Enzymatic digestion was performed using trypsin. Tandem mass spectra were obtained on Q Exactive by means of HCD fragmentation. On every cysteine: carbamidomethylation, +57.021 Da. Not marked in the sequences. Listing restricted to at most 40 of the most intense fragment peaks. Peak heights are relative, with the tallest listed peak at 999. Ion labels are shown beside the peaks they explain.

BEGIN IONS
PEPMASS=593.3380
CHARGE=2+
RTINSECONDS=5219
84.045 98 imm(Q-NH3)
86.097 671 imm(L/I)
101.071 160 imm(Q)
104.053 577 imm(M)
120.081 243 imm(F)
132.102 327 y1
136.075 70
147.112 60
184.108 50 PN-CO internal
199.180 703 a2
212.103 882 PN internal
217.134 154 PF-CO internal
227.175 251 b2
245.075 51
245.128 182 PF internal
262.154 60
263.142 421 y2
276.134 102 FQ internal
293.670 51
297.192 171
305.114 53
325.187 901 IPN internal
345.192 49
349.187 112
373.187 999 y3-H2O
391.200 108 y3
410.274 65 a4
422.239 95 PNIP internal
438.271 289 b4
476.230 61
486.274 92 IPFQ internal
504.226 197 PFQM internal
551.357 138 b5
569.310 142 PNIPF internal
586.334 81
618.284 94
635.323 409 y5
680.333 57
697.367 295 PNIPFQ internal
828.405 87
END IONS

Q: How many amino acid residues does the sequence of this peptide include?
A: 10 residues in total.

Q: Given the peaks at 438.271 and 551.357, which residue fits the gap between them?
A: Subtraction gives 113.086, which matches the residue mass of leucine or isoleucine (L/I) (113.084).

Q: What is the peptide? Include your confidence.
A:
1) LIPNIPFQML | 0.99

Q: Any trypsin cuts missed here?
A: Missed cleavages: none.

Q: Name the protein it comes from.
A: Pyruvate carboxylase (PSYICH_LOCUS14567, A0A9P0GFS5), residues 643 to 652; it is shared, with other genes numbering 1.